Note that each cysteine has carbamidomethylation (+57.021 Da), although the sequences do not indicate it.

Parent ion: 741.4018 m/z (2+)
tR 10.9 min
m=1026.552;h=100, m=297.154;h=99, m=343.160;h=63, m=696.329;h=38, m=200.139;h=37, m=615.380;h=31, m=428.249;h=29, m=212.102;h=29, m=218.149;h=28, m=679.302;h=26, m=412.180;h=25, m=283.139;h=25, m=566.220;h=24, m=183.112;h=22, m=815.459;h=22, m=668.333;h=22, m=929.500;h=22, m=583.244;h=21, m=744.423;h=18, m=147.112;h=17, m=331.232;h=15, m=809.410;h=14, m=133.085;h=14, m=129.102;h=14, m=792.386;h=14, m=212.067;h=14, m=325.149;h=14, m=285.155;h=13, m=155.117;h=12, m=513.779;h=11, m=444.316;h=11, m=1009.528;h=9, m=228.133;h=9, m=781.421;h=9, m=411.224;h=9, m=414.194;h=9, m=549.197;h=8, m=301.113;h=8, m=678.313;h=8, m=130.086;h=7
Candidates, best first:
  [+27.9949]-LSNLPNAEGNLIAK (75%)
  LS[+27.9949]NLPNAEGNLIAK (10%)
Peak identities, taking the likeliest candidate: 1026.552 [y_10]; 343.160 [b_3]; 200.139 [y_2-H2O]; 615.380 [y_6]; 218.149 [y_2]; 412.180 [int PNAE]; 283.139 [int PNA]; 815.459 [y_8]; 929.500 [y_9]; 583.244 [int PNAEGN]; 744.423 [y_7]; 147.112 [y_1]; 331.232 [y_3]; 129.102 [y_1-H2O]; 325.149 [b_3-H2O]; 285.155 [int GNL]; 513.779 [y_10²⁺]; 444.316 [y_4]; 1009.528 [y_10-NH3]; 414.194 [int EGNL]; 301.113 [int EGN]; 130.086 [y_1-NH3]

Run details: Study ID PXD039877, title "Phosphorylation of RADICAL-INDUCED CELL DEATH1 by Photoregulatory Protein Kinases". The sample originates from Arabidopsis thaliana. The sample: material: recombinant GST-RCD1 protein; treatment: in vitro kinase assay with GST-PPK4; extract: TiO2 phosphopeptide enrichment. Digestion of the proteins employed trypsin. Acquired on Q Exactive HF with HCD.